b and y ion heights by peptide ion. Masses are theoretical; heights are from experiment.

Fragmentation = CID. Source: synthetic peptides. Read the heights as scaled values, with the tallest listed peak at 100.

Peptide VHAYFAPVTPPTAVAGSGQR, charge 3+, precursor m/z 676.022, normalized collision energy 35
360.1990 (2) "y3"
393.7003 (2) "b7++"
443.2345 (2) "b8++"
447.2310 (2) "y4"
471.2350 (1) "b4"
472.2514 (2) "y10++"
493.7584 (6) "b9++"
504.2525 (10) "y5"
520.7778 (100) "y11++"
542.2847 (2) "b10++"
571.3016 (6) "y12++"
575.2896 (6) "y6"
618.3035 (1) "b5"
641.3350 (2) "b12++"
689.3406 (6) "b6"
726.3877 (7) "b14++"
745.3951 (1) "y8"
761.9062 (15) "b15++"
790.4170 (4) "b16++"
833.9330 (2) "b17++"
862.4437 (1) "b18++"
885.4617 (6) "b8"
926.4730 (1) "b19++"
943.4955 (5) "y10"
986.5094 (28) "b9"
1040.5483 (8) "y11"
1141.5961 (1) "y12"

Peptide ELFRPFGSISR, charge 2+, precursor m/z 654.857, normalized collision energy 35
243.1339 (5) "b2"
262.1510 (5) "y2"
375.2350 (2) "y3"
382.2085 (6) "y7++"
460.2591 (5) "y8++"
462.2671 (2) "y4"
519.2885 (13) "y5"
524.2847 (2) "b9++"
533.7933 (5) "y9++"
546.3035 (27) "b4"
567.8007 (1) "b10++"
590.3353 (80) "y10++"
643.3562 (4) "b5"
666.3569 (4) "y6"
763.4097 (100) "y7"
790.4246 (3) "b6"
847.4461 (3) "b7"
934.4781 (8) "b8"
1047.5621 (9) "b9"
1134.5942 (14) "b10"

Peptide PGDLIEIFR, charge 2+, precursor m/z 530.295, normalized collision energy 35
155.0815 (2) "b2"
175.1190 (3) "y1"
270.1085 (53) "b3"
322.1874 (17) "y2"
383.1925 (42) "b4"
435.2714 (25) "y3"
496.2766 (33) "b5"
564.3140 (100) "y4"
625.3192 (13) "b6"
677.3981 (88) "y5"
738.4033 (8) "b7"
790.4822 (26) "y6"
885.4716 (3) "b8"
905.5091 (27) "y7"
962.5306 (31) "y8"

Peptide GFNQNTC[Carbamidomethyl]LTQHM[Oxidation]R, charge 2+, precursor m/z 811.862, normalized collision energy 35
319.1401 (4) "b3"
322.1544 (23) "y2"
447.1987 (9) "b4"
459.2133 (66) "y3"
531.7446 (2) "y8++"
561.2416 (9) "b5"
587.2719 (51) "y4"
588.7661 (15) "y9++"
651.2882 (2) "b11++"
652.7953 (26) "y10++"
662.2892 (11) "b6"
688.3195 (98) "y5"
709.8168 (100) "y11++"
783.3510 (11) "y12++"
801.4036 (30) "y6"
822.3199 (2) "b7"
935.4040 (13) "b8"
961.4342 (77) "y7"
1036.4517 (13) "b9"
1062.4819 (66) "y8"
1164.5103 (23) "b10"
1176.5248 (53) "y9"
1301.5691 (53) "b11"
1304.5834 (9) "y10"
1448.6045 (21) "b12"

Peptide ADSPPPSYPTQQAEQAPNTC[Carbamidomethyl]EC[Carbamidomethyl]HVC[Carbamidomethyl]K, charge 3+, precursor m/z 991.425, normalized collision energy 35
652.2937 (8) "b7"
688.2812 (8) "y11++"
815.3570 (8) "b8"
1079.4591 (79) "y18++"
1160.9908 (21) "y19++"
1204.5068 (4) "y20++"
1253.0332 (58) "y21++"
1301.5596 (100) "y22++"
1304.5181 (8) "y10"

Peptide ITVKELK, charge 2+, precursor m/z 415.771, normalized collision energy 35
147.1128 (11) "y1"
215.1390 (19) "b2"
260.1969 (100) "y2"
308.7050 (6) "y5++"
342.7182 (2) "b6++"
359.2289 (41) "y6++"
389.2395 (7) "y3"
442.3024 (15) "b4"
517.3344 (16) "y4"
571.3450 (84) "b5"
616.4028 (67) "y5"
684.4291 (14) "b6"
717.4505 (27) "y6"

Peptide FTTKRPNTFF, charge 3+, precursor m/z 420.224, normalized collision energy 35
166.0863 (14) "y1"
249.1234 (1) "b2"
350.1711 (1) "b3"
414.2024 (2) "y3"
473.7589 (3) "b8++"
505.7745 (3) "y8++"
547.2931 (100) "b9++"
556.2984 (2) "y9++"

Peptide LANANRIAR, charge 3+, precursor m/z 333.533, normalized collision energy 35
175.1190 (2) "y1"
185.1284 (10) "b2"
315.1957 (4) "y5++"
350.7143 (5) "y6++"
377.2219 (2) "b7++"
407.7357 (100) "y7++"
443.2543 (46) "y8++"